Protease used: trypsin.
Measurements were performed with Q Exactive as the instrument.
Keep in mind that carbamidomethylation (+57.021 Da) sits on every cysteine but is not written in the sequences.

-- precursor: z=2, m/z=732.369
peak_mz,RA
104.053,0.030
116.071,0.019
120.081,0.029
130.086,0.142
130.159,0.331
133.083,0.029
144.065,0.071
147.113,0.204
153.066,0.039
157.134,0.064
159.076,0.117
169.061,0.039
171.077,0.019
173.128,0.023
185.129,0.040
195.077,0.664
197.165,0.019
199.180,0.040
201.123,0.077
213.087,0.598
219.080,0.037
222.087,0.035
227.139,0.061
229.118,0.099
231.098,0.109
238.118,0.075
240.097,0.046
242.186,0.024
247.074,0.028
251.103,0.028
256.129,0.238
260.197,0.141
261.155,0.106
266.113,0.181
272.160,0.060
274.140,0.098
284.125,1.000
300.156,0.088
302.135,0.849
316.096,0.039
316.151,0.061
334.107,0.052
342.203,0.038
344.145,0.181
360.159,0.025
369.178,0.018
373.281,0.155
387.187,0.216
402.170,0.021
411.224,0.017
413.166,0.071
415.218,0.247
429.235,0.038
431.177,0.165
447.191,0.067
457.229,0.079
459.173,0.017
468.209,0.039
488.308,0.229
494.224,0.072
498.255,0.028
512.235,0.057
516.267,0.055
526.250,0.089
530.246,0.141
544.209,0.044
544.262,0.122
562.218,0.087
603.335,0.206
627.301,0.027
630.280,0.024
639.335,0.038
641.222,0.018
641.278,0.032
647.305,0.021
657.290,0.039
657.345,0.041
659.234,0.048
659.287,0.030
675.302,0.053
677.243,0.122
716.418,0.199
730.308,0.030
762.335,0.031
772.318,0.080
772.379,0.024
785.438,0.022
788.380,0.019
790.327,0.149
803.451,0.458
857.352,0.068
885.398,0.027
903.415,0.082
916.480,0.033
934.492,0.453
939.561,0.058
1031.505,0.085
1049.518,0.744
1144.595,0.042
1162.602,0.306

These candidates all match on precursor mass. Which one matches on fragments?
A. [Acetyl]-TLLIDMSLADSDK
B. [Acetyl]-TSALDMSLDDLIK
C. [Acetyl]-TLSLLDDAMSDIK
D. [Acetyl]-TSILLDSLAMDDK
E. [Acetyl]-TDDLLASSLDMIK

[Acetyl]-TSALDMSLDDLIK, option B. Matched b and y ion counts: 2 for A, 15 for B, 3 for C, 3 for D and 4 for E.

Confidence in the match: almost certain, 99%
Peak labels: [(104.053, "immonium M"), (116.071, "a1"), (130.086, "y1-NH3"), (144.065, "b1"), (147.113, "y1"), (157.134, "internal-AL-CO"), (159.076, "internal-SA"), (173.128, "internal-SL-CO"), (185.129, "internal-AL"), (201.123, "internal-SL"), (213.087, "b2-H2O"), (219.080, "internal-MS"), (229.118, "internal-LD"), (231.098, "b2"), (242.186, "y2-H2O"), (247.074, "internal-DM"), (260.197, "y2"), (272.160, "internal-SAL"), (274.140, "a3"), (284.125, "b3-H2O"), (300.156, "internal-ALD"), (302.135, "b3"), (316.096, "internal-DMS-H2O"), (316.151, "internal-SLD"), (334.107, "internal-DMS"), (342.203, "internal-DLI"), (344.145, "internal-LDD"), (360.159, "internal-LDM"), (373.281, "y3"), (387.187, "internal-SALD"), (415.218, "b4"), (431.177, "internal-SLDD"), (447.191, "internal-LDMS"), (457.229, "internal-LDDL"), (488.308, "y4"), (512.235, "b5-H2O"), (530.246, "b5"), (603.335, "y5"), (716.418, "y6"), (730.308, "b7-H2O"), (785.438, "y7-H2O"), (803.451, "y7"), (916.480, "y8-H2O"), (934.492, "y8"), (1031.505, "y9-H2O"), (1049.518, "y9"), (1144.595, "y10-H2O"), (1162.602, "y10")]